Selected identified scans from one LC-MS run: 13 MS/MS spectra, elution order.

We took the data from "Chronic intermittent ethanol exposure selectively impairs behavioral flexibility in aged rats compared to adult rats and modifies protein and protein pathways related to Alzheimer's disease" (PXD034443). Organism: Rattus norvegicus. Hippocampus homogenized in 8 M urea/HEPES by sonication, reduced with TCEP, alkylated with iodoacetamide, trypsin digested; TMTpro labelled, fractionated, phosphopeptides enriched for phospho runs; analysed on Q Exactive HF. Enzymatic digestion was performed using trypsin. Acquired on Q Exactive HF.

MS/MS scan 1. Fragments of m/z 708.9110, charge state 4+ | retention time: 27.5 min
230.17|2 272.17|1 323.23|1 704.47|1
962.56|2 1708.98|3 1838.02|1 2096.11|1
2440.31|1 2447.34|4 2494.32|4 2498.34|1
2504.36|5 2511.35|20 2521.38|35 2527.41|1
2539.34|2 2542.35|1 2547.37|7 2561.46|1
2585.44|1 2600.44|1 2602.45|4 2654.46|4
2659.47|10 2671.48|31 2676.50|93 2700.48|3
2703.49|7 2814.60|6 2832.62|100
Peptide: [TMTpro]-K[TMTpro]EEEGQK[TMTpro]EEEK[TMTpro]PR
Reliability: 0.90
Mods: a TMTpro tag on the N-terminus, a TMTpro tag on K1, a TMTpro tag on K7 and a TMTpro tag on K11; Elemental formula: C98[13C]28H210N24[15N]8O39; Bond coverage: 6 of 12; From protein: PC4 and SFRS1-interacting protein (Psip1, Q812D1); Protein positions: 232-244; Neutral mass: 2831.615 Da; Order not shown by the fragments: G5-E8, P12-R13
Assigned peaks: 2832.62 precursor, 1708.98 y9, 962.56 y5, 704.47 y3, 1838.02 y10, 272.17 y2, 2561.46 b11, 2096.11 y12

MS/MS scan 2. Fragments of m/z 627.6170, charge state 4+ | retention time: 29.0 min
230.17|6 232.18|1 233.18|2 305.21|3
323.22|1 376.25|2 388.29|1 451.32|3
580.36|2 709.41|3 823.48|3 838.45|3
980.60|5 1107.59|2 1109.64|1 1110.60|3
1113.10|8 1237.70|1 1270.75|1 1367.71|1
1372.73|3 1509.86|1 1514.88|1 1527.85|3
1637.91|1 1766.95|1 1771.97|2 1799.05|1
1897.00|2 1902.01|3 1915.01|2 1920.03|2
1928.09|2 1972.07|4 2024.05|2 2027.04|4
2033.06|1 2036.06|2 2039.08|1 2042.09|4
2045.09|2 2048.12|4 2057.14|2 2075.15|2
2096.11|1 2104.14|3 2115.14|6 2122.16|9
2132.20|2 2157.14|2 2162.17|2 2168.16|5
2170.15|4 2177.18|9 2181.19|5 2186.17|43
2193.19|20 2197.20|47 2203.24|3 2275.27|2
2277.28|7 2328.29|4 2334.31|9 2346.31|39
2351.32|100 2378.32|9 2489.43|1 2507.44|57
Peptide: [TMTpro]-AGK[TMTpro]DEQK[TMTpro]EEEK[TMTpro]
Reliability: 0.90
Mods: a TMTpro tag on the N-terminus, a TMTpro tag on K3, a TMTpro tag on K7 and a TMTpro tag on K11; Elemental formula: C84[13C]28H187N19[15N]8O35; Bond coverage: 8 of 10; From protein: Neurofilament medium polypeptide (Nefm, P12839); Protein positions: 622-632; Neutral mass: 2506.439 Da; Order not shown by the fragments: G2-D4
Assigned peaks: 2507.44 precursor, 980.60 b4, 1527.85 y7, 451.32 y1, 305.21 cleaved tag, 838.45 y4, 709.41 y3, 580.36 y2, 1928.09 b9, 2057.14 b10, 376.25 b1, 2132.20 y10, 1237.70 b6, 1270.75 y5, 1799.05 b8, 1109.64 b5

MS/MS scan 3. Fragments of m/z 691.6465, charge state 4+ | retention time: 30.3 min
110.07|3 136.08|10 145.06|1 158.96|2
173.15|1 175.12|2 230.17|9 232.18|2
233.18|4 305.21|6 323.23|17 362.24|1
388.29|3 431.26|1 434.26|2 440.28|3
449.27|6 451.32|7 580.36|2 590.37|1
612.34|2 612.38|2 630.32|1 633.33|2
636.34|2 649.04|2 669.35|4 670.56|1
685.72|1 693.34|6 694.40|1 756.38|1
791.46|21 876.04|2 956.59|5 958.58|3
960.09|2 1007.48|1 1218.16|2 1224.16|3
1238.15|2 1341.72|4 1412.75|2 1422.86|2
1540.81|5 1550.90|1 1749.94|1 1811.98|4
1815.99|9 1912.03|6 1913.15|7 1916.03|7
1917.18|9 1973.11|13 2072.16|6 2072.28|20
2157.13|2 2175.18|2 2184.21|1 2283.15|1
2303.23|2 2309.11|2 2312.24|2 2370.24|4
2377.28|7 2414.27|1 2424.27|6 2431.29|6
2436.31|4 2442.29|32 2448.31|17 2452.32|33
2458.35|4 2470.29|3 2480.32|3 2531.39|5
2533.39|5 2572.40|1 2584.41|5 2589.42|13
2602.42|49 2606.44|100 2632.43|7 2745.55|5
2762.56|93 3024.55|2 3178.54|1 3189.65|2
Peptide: [TMTpro]-ESGDK[TMTpro]SEAQK[TMTpro]PNEK[TMTpro]
Reliability: 0.90
Mods: a TMTpro tag on the N-terminus, a TMTpro tag on K5, a TMTpro tag on K10 and a TMTpro tag on K14; Elemental formula: C94[13C]28H203N23[15N]8O39; Bond coverage: 9 of 13; From protein: Hypoxia up-regulated protein 1 (Hyou1, Q63617); Protein positions: 656-669; Neutral mass: 2762.557 Da; Order not shown by the fragments: S2-D4, K5-E7
Assigned peaks: 791.46 y4, 1973.11 b10, 451.32 y1, 305.21 cleaved tag, 693.34 b4, 1540.81 b9, 1341.72 b7, 1422.86 y7, 434.26 b1, 1412.75 b8, 612.38 y5^2, 580.36 y2, 2184.21 b12, 694.40 y3

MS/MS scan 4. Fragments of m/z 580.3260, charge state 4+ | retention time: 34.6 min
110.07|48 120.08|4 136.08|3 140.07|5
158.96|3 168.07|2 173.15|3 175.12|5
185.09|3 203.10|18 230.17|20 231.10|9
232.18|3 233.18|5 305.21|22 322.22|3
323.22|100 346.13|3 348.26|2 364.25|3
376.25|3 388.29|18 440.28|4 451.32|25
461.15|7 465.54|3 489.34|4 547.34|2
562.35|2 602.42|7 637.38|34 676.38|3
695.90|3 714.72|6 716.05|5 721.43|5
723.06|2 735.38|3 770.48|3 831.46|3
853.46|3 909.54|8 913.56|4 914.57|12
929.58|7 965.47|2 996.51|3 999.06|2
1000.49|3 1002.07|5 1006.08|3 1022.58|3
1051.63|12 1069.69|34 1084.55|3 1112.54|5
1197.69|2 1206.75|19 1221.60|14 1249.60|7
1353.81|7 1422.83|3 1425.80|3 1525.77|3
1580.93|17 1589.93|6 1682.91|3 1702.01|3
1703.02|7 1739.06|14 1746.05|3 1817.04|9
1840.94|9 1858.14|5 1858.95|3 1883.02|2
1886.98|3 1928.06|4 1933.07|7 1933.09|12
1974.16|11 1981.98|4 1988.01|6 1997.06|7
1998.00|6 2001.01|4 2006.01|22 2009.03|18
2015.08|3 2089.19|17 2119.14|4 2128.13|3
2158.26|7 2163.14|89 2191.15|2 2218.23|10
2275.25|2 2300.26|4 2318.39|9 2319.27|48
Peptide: [TMTpro]-TEDDLSFHK[TMTpro]GEK[TMTpro]
Reliability: 0.90
Mods: a TMTpro tag on the N-terminus, a TMTpro tag on K9 and a TMTpro tag on K12; Elemental formula: C84[13C]21H167N19[15N]6O32; Bond coverage: 5 of 11; From protein: Tyrosine-protein kinase Fyn (Fyn, Q62844); Protein positions: 97-108; Neutral mass: 2317.275 Da; Order not shown by the fragments: T1-S6, G10-E11
Assigned peaks: 110.07 imm. H, 1069.69 y4, 637.38 y3, 451.32 y1, 305.21 cleaved tag, 1206.75 y5, 1221.60 a8, 1249.60 b8, 1353.81 y6, 1112.54 b7, 120.08 imm. F, 1422.83 y7-H2O, 1084.55 a7, 562.35 y2-H2O, 965.47 b6

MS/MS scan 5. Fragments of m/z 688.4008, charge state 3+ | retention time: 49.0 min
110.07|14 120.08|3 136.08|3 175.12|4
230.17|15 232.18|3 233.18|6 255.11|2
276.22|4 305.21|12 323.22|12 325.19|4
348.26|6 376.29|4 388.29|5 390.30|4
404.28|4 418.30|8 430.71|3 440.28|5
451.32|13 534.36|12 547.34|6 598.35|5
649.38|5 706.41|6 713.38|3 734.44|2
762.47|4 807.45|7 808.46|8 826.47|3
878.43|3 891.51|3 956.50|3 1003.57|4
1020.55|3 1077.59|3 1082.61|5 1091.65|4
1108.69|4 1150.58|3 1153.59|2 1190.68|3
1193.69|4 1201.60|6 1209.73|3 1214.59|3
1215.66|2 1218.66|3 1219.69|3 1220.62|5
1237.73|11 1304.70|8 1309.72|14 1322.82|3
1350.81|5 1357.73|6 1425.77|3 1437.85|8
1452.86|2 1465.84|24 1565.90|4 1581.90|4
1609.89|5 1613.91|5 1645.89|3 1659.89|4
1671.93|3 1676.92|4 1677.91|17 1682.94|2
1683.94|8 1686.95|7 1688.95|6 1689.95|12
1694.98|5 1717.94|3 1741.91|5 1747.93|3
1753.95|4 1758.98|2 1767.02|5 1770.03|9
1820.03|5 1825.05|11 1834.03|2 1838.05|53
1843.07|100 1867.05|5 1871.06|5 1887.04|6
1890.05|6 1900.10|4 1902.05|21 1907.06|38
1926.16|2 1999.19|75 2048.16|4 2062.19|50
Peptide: [TMTpro]-IEK[TMTpro]EELDM[Oxidation]K[TMTpro]
Reliability: 0.90
Mods: a TMTpro tag on the N-terminus, a TMTpro tag on K3, oxidation on M8 and a TMTpro tag on K9; Elemental formula: C72[13C]21H158N14[15N]6O28S; Bond coverage: 7 of 8; From protein: NudC domain-containing protein 1 (Nudcd1, A0A9K3Y8F7); Protein positions: 185-193; Neutral mass: 2062.181 Da; Order not shown by the fragments: K3-E4
Assigned peaks: 1465.84 b7, 451.32 y1, 534.36 y2-CH4SO, 305.21 cleaved tag, 1237.73 b5, 1437.85 a7, 418.30 b1, 808.46 y4-H2O, 547.34 b2, 1350.81 b6, 649.38 y3-CH4SO, 598.35 y2, 1108.69 b4, 1581.90 y8-CH4SO, 762.47 y4-CH4SO, 390.30 a1, 1091.65 b4-NH3, 1322.82 a6, 891.51 y5-CH4SO, 1020.55 y6-CH4SO, 1209.73 a5, 713.38 y3, 1645.89 y8, 826.47 y4, 1452.86 y7-CH4SO

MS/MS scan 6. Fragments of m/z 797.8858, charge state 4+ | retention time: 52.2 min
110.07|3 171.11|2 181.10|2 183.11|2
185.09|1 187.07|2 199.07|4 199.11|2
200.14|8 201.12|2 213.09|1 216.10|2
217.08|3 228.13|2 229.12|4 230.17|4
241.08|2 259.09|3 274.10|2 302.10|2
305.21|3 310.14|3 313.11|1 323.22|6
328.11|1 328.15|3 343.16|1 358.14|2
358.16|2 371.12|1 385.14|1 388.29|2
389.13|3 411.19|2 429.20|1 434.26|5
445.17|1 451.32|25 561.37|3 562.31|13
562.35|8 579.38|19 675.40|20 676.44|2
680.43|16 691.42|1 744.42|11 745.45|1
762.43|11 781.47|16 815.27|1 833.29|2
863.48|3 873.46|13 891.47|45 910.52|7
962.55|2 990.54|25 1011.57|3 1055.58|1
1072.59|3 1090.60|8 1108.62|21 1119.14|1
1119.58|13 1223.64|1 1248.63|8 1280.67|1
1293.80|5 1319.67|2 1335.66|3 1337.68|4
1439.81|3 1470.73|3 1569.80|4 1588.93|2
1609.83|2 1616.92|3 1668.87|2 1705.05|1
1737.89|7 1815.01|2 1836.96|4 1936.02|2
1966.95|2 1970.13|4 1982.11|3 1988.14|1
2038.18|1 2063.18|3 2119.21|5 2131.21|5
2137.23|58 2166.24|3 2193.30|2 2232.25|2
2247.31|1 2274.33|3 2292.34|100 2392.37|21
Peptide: [TMTpro]-EQLSEVEESGEDSQGGDPTETTQK[TMTpro]
Reliability: 0.99
Mods: a TMTpro tag on the N-terminus and a TMTpro tag on K24; Elemental formula: C118[13C]14H212N30[15N]4O56; Bond coverage: 19 of 23; Neutral mass: 3187.514 Da; Order not shown by the fragments: G10-Q14
Assigned peaks: 891.47 b5, 451.32 y1, 990.54 b6, 1108.62 y7, 675.40 b3, 579.38 y2, 781.47 y4, 680.43 y3, 1119.58 b7, 873.46 b5-H2O, 562.31 b2, 762.43 b4, 744.42 b4-H2O, 1090.60 y7-H2O, 562.35 y2-NH3, 1248.63 b8, 910.52 y5, 434.26 b1, 199.07 SE-H2O internal, 1337.68 y10, 229.12 EV internal, 259.09 EE internal, 305.21 cleaved tag, 863.48 a5, 310.14 PTE-H2O internal, 389.13 SGED internal, 328.15 PTE internal, 1011.57 y6, 1335.66 b9, 561.37 y2-H2O, 217.08 SE internal, 187.07 GE internal, 199.11 PT internal, 181.10 PT-H2O internal, 171.11 PT-CO internal, 241.08 EE-H2O internal, 1319.67 y10-H2O, 183.11 LS-H2O internal, 274.10 ESG internal, 358.14 QGGD internal, 216.10 SQ internal, 201.12 LS internal, 358.16 EVE internal, 962.55 a6, 302.10 GED internal, 1223.64 y8, 429.20 PTET internal, 1280.67 y9, 213.09 DP internal, 185.09 DP-CO internal

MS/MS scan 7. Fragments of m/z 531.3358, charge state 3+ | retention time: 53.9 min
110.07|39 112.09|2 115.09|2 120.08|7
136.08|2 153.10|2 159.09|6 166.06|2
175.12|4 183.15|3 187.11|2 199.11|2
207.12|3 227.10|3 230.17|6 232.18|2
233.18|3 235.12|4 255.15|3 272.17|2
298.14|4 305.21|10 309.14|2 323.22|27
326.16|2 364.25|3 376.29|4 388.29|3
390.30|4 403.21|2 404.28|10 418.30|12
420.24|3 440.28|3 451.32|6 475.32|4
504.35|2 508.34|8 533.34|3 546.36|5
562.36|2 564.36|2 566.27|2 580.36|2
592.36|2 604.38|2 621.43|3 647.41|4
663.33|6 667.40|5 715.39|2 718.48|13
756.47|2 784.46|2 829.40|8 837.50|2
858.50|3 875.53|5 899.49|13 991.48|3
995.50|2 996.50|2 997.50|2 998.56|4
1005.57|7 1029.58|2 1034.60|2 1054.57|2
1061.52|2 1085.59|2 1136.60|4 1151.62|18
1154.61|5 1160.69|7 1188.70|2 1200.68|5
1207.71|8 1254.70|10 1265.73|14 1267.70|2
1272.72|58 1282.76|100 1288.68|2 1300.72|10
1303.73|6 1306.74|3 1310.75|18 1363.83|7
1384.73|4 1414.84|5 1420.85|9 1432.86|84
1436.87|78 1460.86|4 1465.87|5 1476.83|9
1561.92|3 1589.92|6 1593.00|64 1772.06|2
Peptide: [TMTpro]-VQWRPLGK[TMTpro]
Reliability: 0.90
Mods: a TMTpro tag on the N-terminus and a TMTpro tag on K8; Elemental formula: C62[13C]14H124N16[15N]4O16; Bond coverage: 5 of 7; Neutral mass: 1590.986 Da; Order not shown by the fragments: Q2-R4
Assigned peaks: 718.48 y4, 305.21 cleaved tag, 404.28 b1, 508.34 y2, 159.09 imm. W, 451.32 y1, 376.29 a1, 621.43 y3, 112.09 imm. R-NH3, 504.35 a2

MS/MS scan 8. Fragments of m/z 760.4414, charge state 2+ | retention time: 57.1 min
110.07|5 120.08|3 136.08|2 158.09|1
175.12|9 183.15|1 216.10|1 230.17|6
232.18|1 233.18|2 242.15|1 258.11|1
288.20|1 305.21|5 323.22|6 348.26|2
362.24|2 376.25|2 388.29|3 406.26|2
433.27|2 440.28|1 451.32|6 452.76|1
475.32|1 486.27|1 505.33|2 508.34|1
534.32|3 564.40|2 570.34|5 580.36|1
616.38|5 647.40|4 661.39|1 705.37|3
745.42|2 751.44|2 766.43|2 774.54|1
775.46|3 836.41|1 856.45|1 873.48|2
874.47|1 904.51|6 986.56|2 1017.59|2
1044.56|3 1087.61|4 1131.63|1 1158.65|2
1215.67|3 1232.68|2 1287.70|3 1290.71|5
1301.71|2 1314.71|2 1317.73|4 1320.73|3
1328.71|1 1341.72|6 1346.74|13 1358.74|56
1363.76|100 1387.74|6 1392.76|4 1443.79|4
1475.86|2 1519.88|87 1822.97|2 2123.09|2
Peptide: [TMTpro]-GATIQELNTIR
Reliability: 0.90
Mods: a TMTpro tag on the N-terminus; Elemental formula: C59[13C]7H115N17[15N]2O21; Bond coverage: 10 of 10; From protein: Glycerate kinase (Glyctk, Q0VGK3); Protein positions: 206-216; Neutral mass: 1518.868 Da; Order not shown by the fragments: none
Assigned peaks: 1519.88 precursor, 175.12 y1, 904.51 b6, 305.21 cleaved tag, 616.38 y5, 647.40 b4, 1087.61 y9, 775.46 b5, 534.32 b3, 1017.59 b7, 1158.65 y10, 751.44 precursor-H2O^2, 362.24 b1, 745.42 y6, 986.56 y8, 873.48 y7, 1232.68 b9, 433.27 b2, 288.20 y2, 486.27 y4-NH3, 1131.63 b8, 158.09 y1-NH3, 856.45 y7-NH3

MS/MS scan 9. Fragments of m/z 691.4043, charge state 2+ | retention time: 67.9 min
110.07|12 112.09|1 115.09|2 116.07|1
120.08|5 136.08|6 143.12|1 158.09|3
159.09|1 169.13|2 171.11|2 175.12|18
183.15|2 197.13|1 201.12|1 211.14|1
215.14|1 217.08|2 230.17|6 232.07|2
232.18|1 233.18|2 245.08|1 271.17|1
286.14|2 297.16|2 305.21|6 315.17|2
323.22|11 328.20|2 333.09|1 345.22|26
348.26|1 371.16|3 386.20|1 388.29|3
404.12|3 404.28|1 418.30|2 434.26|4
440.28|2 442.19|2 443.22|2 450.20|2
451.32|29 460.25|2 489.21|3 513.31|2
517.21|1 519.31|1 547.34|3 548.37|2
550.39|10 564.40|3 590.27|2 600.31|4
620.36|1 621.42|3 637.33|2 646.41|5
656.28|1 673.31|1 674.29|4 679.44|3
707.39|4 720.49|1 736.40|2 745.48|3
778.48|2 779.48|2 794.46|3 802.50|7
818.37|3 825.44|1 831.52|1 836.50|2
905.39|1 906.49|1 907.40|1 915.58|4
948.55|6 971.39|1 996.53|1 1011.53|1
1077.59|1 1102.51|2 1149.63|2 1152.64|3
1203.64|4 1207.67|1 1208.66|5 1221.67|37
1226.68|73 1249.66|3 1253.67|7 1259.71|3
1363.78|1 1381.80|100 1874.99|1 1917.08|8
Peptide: [TMTpro]-ELVVGIYER
Reliability: 0.90
Mods: a TMTpro tag on the N-terminus; Elemental formula: C57[13C]7H105N13[15N]2O18; Bond coverage: 7 of 8; From protein: IQ motif and SEC7 domain-containing protein 3 (Iqsec3, Q76M68); Protein positions: 827-835; Neutral mass: 1380.794 Da; Order not shown by the fragments: Y7-E8
Assigned peaks: 1381.80 precursor, 175.12 y1, 802.50 b5, 948.55 y8, 136.08 imm. Y, 305.21 cleaved tag, 646.41 b3, 915.58 b6, 434.26 b1, 745.48 b4, 158.09 y1-NH3, 547.34 b2, 736.40 y6, 637.33 y5, 450.20 y3-NH3, 112.09 imm. R-NH3

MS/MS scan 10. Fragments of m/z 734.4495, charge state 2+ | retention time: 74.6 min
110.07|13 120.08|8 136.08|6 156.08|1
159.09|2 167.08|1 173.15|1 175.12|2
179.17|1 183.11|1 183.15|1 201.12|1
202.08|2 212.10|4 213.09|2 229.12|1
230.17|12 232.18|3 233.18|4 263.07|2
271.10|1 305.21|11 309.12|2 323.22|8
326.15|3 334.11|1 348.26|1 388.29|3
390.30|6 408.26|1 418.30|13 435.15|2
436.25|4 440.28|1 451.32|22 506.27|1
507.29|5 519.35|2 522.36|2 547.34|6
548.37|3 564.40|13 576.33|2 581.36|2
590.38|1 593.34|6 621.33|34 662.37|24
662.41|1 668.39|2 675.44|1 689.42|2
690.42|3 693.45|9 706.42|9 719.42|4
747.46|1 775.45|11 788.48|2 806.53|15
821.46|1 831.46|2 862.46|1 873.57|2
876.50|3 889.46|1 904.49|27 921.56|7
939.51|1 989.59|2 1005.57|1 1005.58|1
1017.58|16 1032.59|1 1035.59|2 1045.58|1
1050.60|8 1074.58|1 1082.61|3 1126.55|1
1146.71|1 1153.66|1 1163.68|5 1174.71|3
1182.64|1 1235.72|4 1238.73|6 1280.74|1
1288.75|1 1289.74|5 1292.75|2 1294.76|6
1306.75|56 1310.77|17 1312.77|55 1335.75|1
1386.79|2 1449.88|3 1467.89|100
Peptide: [TMTpro]-LEDLELK[TMTpro]
Reliability: 0.90
Other candidates: [TMTpro]-IEDLELK[TMTpro] (prob. 0.10)
These differ only by I and L, which have the same mass.
Mods: a TMTpro tag on the N-terminus and a TMTpro tag on K7; Elemental formula: C54[13C]14H116N10[15N]4O20; Bond coverage: 6 of 6; Neutral mass: 1466.884 Da; Order not shown by the fragments: none
Assigned peaks (best match): 1467.89 precursor, 904.49 b5, 662.37 b3, 451.32 y1, 1017.58 b6, 806.53 y4, 564.40 y2, 418.30 b1, 305.21 cleaved tag, 775.45 b4, 693.45 y3, 1050.60 y6, 921.56 y5, 547.34 b2, 390.30 a1, 876.50 a5, 989.59 a6, 519.35 a2, 1032.59 y6-H2O, 747.46 a4, 675.44 y3-H2O

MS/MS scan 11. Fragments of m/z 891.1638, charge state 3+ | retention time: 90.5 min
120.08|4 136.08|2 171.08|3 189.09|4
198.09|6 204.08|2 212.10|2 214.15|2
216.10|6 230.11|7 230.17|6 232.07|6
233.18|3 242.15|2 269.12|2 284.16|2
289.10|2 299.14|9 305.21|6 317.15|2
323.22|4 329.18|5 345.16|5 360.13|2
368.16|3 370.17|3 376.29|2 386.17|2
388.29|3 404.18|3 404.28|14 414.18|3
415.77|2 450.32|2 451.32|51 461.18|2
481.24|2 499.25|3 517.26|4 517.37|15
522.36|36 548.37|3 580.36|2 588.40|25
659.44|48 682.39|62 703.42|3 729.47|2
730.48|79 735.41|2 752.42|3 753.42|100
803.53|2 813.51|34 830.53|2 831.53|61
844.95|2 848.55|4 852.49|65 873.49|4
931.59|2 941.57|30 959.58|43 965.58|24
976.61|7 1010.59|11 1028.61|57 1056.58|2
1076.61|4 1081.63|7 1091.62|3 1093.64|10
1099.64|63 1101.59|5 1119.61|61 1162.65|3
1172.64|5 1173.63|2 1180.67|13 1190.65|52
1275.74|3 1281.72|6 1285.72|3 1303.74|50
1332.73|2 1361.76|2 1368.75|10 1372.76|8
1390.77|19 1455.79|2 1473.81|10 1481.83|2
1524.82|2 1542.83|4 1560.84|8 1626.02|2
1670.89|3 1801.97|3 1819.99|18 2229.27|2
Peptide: [TMTpro]-VIAAATQC[Carbamidomethyl]ALSTSQLVAC[Carbamidomethyl]AK[TMTpro]
Reliability: 0.99
Mods: a TMTpro tag on the N-terminus, carbamidomethylation on C8, carbamidomethylation on C18 and a TMTpro tag on K20; Elemental formula: C102[13C]14H201N27[15N]4O35S2; Bond coverage: 19 of 19; From protein: Talin 2 (Tln2, D3ZA84); Protein positions: 707-726; Neutral mass: 2670.470 Da; Order not shown by the fragments: none
Assigned peaks: 753.42 y4, 730.48 b5, 852.49 y5, 682.39 y3, 1119.61 b8, 831.53 b6, 1190.65 b9, 451.32 y1, 1303.74 b10, 659.44 b4, 959.58 b7, 522.36 y2, 813.51 b6-H2O, 941.57 b7-H2O, 588.40 b3, 965.58 y6, 1390.77 b11, 1819.99 b15, 517.37 b2, 404.28 b1, 1180.67 y8, 1473.81 b12-H2O, 1368.75 y10, 1093.64 y7, 299.14 TSQ-H2O internal, 1560.84 b13-H2O, 1372.76 b11-H2O, 230.11 TQ internal, 1281.72 y9, 232.07 C[Carbamidomethyl]A internal, 305.21 cleaved tag, 198.09 SQ-H2O internal, 216.10 SQ internal, 329.18 SQL internal, 345.16 C[Carbamidomethyl]AL internal, 1172.64 b9-H2O, 189.09 ST internal, 1076.61 y7-NH3, 1162.65 y8-H2O, 1275.74 a10, 171.08 ST-H2O internal, 404.18 STSQ internal, 1285.72 b10-H2O, 1801.97 b15-H2O, 1091.62 a8, 376.29 a1, 242.15 QL internal, 931.59 a7, 204.08 C[Carbamidomethyl]A-CO internal, 317.15 TSQ internal, 1481.83 y11, 214.15 QL-CO internal, 289.10 QC[Carbamidomethyl] internal, 360.13 QC[Carbamidomethyl]A internal, 803.53 a6, 461.18 ATQC[Carbamidomethyl] internal, 212.10 TQ-H2O internal, 735.41 y4-H2O, 1173.63 b9-NH3

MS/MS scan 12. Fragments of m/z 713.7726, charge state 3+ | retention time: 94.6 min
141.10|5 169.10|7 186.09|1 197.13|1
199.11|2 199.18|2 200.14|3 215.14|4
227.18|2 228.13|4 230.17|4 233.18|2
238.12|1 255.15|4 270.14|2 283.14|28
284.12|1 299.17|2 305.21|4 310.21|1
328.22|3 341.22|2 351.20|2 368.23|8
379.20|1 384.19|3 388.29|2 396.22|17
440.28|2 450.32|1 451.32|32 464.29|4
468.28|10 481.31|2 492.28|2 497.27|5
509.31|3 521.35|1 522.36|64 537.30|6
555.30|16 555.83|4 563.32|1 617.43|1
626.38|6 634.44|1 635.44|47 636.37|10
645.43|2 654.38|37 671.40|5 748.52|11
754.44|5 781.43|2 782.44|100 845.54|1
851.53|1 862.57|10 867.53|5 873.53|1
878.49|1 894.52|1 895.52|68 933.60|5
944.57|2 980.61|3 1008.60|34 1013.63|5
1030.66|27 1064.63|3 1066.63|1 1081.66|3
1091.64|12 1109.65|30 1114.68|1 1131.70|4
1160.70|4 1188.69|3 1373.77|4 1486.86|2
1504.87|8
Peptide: [TMTpro]-YSVQLLTPANLLAK[TMTpro]
Reliability: 0.99
Mods: a TMTpro tag on the N-terminus and a TMTpro tag on K14; Elemental formula: C87[13C]14H169N19[15N]4O26; Bond coverage: 13 of 13; From protein: RuvB-like 1 (Ruvbl1, P60123); Protein positions: 405-418; Neutral mass: 2138.296 Da; Order not shown by the fragments: none
Assigned peaks: 782.44 b4, 895.52 b5, 522.36 y2, 635.44 y3, 654.38 b3, 1008.60 b6, 451.32 y1, 1109.65 b7, 283.14 PAN internal, 1030.66 y7, 396.22 PANL internal, 555.30 b2, 1091.64 b7-H2O, 748.52 y4, 862.57 y5, 636.37 b3-H2O, 468.28 b1, 1504.87 b11, 169.10 PA internal, 626.38 a3, 537.30 b2-H2O, 867.53 a5, 141.10 PA-CO internal, 754.44 a4, 1013.63 y7-NH3, 933.60 y6, 1131.70 y8, 228.13 VQ internal, 215.14 LT internal, 305.21 cleaved tag, 1373.77 b10-H2O, 384.19 TPAN internal, 200.14 VQ-CO internal, 980.61 a6, 1081.66 a7, 509.31 PANLL internal, 1188.69 b8-H2O, 328.22 LLT internal, 270.14 TPA internal, 1486.86 b11-H2O, 199.18 LL-CO internal, 440.28 a1, 341.22 VQL internal, 227.18 LL internal, 199.11 TP internal, 299.17 ANL internal, 878.49 b5-NH3, 1114.68 y8-NH3, 845.54 y5-NH3, 310.21 LLT-H2O internal, 186.09 AN internal, 617.43 y3-H2O, 197.13 LT-H2O internal

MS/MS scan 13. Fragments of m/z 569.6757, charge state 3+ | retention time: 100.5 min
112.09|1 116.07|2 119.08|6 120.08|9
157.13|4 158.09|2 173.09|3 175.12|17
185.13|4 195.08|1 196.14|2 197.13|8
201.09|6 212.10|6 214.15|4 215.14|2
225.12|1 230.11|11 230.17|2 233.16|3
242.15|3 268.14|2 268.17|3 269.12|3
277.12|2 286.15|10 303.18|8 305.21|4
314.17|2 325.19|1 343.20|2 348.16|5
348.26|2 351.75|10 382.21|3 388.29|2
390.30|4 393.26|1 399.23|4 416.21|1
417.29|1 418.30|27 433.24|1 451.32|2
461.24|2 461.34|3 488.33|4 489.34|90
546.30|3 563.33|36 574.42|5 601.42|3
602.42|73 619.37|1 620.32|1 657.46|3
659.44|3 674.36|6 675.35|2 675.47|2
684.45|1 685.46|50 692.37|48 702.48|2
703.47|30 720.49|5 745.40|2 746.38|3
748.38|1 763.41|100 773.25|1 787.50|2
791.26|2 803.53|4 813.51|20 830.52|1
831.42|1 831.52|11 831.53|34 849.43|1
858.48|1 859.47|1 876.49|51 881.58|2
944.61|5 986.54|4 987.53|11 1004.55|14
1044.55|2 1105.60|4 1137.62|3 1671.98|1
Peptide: [TMTpro]-LALTQLAEFLQR
Reliability: 0.99
Mods: a TMTpro tag on the N-terminus; Elemental formula: C72[13C]7H132N18[15N]2O21; Bond coverage: 10 of 11; Neutral mass: 1706.005 Da; Order not shown by the fragments: F9-L10
Assigned peaks: 763.41 y6, 489.34 b2, 602.42 b3, 876.49 y7, 685.46 b4-H2O, 692.37 y5, 563.33 y4, 831.53 b5, 703.47 b4, 418.30 b1, 813.51 b5-H2O, 175.12 y1, 1004.55 y8, 987.53 y8-NH3, 230.11 TQ internal, 286.15 y2-NH3, 120.08 imm. F, 303.18 y2, 197.13 LT-H2O internal, 201.09 AE internal, 212.10 TQ-H2O internal, 674.36 y5-H2O, 348.16 AEF internal, 574.42 a3, 944.61 b6, 390.30 a1, 986.54 y8-H2O, 1105.60 y9, 803.53 a5, 399.23 y3-NH3, 157.13 AL-CO internal, 185.13 AL internal, 214.15 QL-CO internal, 305.21 cleaved tag, 242.15 QL internal, 461.34 a2, 173.09 AE-CO internal, 546.30 y4-NH3, 746.38 y6-NH3, 382.21 y6^2, 461.24 LAEF internal, 158.09 y1-NH3, 675.47 a4, 314.17 LAE internal, 745.40 y6-H2O, 277.12 EF internal, 343.20 LTQ internal, 675.35 y5-NH3, 215.14 LT internal, 325.19 LTQ-H2O internal, 112.09 imm. R-NH3, 859.47 y7-NH3, 858.48 y7-H2O